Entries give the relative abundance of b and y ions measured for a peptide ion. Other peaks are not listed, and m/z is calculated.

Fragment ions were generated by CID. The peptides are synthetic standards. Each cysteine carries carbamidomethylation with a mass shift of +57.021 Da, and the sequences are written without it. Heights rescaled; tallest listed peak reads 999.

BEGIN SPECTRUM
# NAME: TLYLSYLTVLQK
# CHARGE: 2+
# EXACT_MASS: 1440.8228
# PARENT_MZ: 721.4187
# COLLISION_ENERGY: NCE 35
215.139 [192] [b2+]
275.171 [28] [y2+]
351.231 [23] [y6++]
378.202 [978] [b3+]
388.255 [180] [y3+]
476.279 [25] [y8++]
487.324 [252] [y4+]
491.286 [652] [b4+]
578.318 [999] [b5+]
588.372 [367] [y5+]
701.456 [419] [y6+]
741.382 [400] [b6+]
854.466 [417] [b7+]
864.519 [330] [y7+]
951.551 [485] [y8+]
955.513 [312] [b8+]
1054.582 [183] [b9+]
1064.635 [173] [y9+]
1167.666 [179] [b10+]
1227.698 [273] [y10+]
1295.725 [78] [b11+]
1340.782 [2] [y11+]
END SPECTRUM

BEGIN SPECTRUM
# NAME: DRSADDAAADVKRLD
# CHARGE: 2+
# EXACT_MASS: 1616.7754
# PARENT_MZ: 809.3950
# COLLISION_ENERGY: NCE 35
272.135 [7] [b2+]
359.167 [4] [b3+]
366.151 [4] [b7++]
403.230 [479] [y3+]
430.204 [33] [b4+]
437.188 [1] [b9++]
531.325 [7] [y4+]
537.283 [4] [y10++]
544.236 [3] [b11++]
545.231 [180] [b5+]
594.796 [6] [y11++]
608.284 [46] [b12++]
630.315 [214] [y12++]
630.393 [214] [y5+]
660.258 [242] [b6+]
686.334 [86] [b13++]
731.295 [19] [b7+]
742.876 [275] [b14++]
745.420 [38] [y6+]
751.882 [999] [y14++]
802.333 [5] [b8+]
816.457 [6] [y7+]
873.370 [30] [b9+]
887.495 [16] [y8+]
958.532 [255] [y9+]
988.397 [219] [b10+]
1073.559 [162] [y10+]
1087.465 [14] [b11+]
1188.585 [11] [y11+]
1215.560 [772] [b12+]
1259.623 [7] [y12+]
1346.655 [17] [y13+]
1371.661 [1] [b13+]
1502.756 [1] [y14+]
END SPECTRUM

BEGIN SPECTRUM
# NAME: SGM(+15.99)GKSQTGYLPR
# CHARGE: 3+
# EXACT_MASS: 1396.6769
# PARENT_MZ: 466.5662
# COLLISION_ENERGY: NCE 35
145.061 [34] [b2+]
175.119 [49] [y1+]
193.132 [34] [y3++]
239.110 [4] [b5++]
272.172 [210] [y2+]
274.663 [93] [y4++]
282.626 [11] [b6++]
292.096 [106] [b3+]
303.174 [53] [y5++]
346.655 [61] [b7++]
349.118 [40] [b4+]
353.698 [143] [y6++]
385.256 [354] [y3+]
397.179 [263] [b8++]
417.727 [51] [y7++]
425.690 [96] [b9++]
477.213 [44] [b5+]
507.221 [113] [b10++]
525.291 [41] [y9++]
548.319 [423] [y4+]
553.801 [999] [y10++]
563.763 [44] [b11++]
564.245 [43] [b6+]
605.341 [638] [y5+]
612.290 [17] [b12++]
627.319 [477] [y11++]
655.830 [69] [y12++]
692.303 [110] [b7+]
706.388 [207] [y6+]
793.351 [34] [b8+]
834.447 [6] [y7+]
850.372 [34] [b9+]
921.479 [9] [y8+]
1013.436 [10] [b10+]
1049.574 [1] [y9+]
1126.520 [1] [b11+]
END SPECTRUM

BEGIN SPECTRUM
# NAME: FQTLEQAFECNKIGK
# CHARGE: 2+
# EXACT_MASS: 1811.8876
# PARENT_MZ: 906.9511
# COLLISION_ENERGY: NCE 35
276.134 [125] [b2+]
317.218 [133] [y3+]
377.182 [128] [b3+]
445.313 [64] [y4+]
490.266 [38] [b4+]
498.253 [45] [y8++]
559.356 [129] [y5+]
597.800 [34] [y10++]
619.309 [127] [b5+]
662.322 [118] [y11++]
719.387 [740] [y6+]
747.367 [130] [b6+]
748.846 [48] [b12++]
769.388 [779] [y13++]
805.388 [61] [b13++]
818.404 [214] [b7+]
833.417 [186] [y14++]
833.898 [186] [b14++]
848.429 [693] [y7+]
965.473 [189] [b8+]
995.498 [999] [y8+]
1066.535 [943] [y9+]
1094.515 [188] [b9+]
1194.594 [638] [y10+]
1254.546 [56] [b10+]
1323.636 [679] [y11+]
1368.589 [87] [b11+]
1436.720 [247] [y12+]
1496.684 [128] [b12+]
1537.768 [413] [y13+]
1609.768 [661] [b13+]
1665.827 [14] [y14+]
1666.789 [90] [b14+]
END SPECTRUM

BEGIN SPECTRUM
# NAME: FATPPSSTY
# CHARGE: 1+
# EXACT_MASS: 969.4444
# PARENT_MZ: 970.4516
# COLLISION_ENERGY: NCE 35
320.160 [1] [b3+]
370.161 [1] [y3+]
417.213 [1] [b4+]
457.193 [1] [y4+]
514.266 [4] [b5+]
554.246 [34] [y5+]
601.298 [20] [b6+]
651.298 [999] [y6+]
688.330 [80] [b7+]
752.346 [237] [y7+]
789.378 [106] [b8+]
823.383 [2] [y8+]
END SPECTRUM

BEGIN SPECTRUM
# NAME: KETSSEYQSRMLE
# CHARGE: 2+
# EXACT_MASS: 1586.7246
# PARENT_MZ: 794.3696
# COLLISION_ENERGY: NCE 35
258.145 [12] [b2+]
261.145 [38] [y2+]
359.193 [20] [b3+]
382.192 [11] [y6++]
392.185 [6] [y3+]
413.185 [14] [b7++]
446.225 [23] [b4+]
477.214 [12] [b8++]
528.245 [27] [y8++]
533.257 [30] [b5+]
548.286 [38] [y4+]
571.761 [61] [y9++]
598.781 [36] [b10++]
615.277 [38] [y10++]
635.318 [73] [y5+]
662.299 [63] [b6+]
664.301 [248] [b11++]
720.843 [999] [b12++]
730.322 [125] [y12++]
825.362 [13] [b7+]
926.440 [18] [y7+]
953.421 [16] [b8+]
1055.483 [35] [y8+]
1142.515 [103] [y9+]
1196.554 [11] [b10+]
1229.547 [26] [y10+]
1327.595 [91] [b11+]
1330.594 [8] [y11+]
1440.679 [24] [b12+]
1459.637 [20] [y12+]
END SPECTRUM

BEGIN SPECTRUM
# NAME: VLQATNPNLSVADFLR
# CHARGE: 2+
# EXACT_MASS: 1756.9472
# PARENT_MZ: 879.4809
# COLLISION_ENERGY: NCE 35
288.203 [12] [y2+]
341.218 [41] [b3+]
412.255 [32] [b4+]
435.271 [47] [y3+]
460.764 [1] [y8++]
513.303 [44] [b5+]
517.785 [1] [y9++]
550.298 [67] [y4+]
566.311 [19] [y10++]
621.336 [150] [y5+]
623.333 [6] [y11++]
627.346 [176] [b6+]
673.857 [4] [y12++]
709.375 [10] [y13++]
720.404 [70] [y6+]
724.399 [11] [b7+]
773.405 [203] [y14++]
807.436 [231] [y7+]
829.947 [25] [y15++]
838.442 [14] [b8+]
920.520 [43] [y8+]
951.526 [90] [b9+]
1034.563 [34] [y9+]
1038.558 [18] [b10+]
1131.616 [999] [y10+]
1137.626 [32] [b11+]
1208.663 [31] [b12+]
1245.659 [245] [y11+]
1323.690 [21] [b13+]
1346.706 [124] [y12+]
1417.743 [91] [y13+]
1470.759 [11] [b14+]
1545.802 [7] [y14+]
1583.843 [18] [b15+]
1658.886 [1] [y15+]
END SPECTRUM

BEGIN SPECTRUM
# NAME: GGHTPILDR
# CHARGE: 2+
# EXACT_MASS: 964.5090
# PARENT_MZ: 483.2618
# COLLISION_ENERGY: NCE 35
175.119 [73] [y1+]
177.082 [1] [b4++]
252.109 [114] [b3+]
282.150 [1] [b6++]
290.146 [19] [y2+]
307.187 [30] [y5++]
353.157 [478] [b4+]
357.711 [5] [y6++]
403.230 [24] [y3+]
426.240 [419] [y7++]
450.210 [2] [b5+]
454.751 [13] [y8++]
516.314 [16] [y4+]
563.294 [12] [b6+]
613.367 [999] [y5+]
676.378 [11] [b7+]
714.414 [356] [y6+]
791.405 [72] [b8+]
END SPECTRUM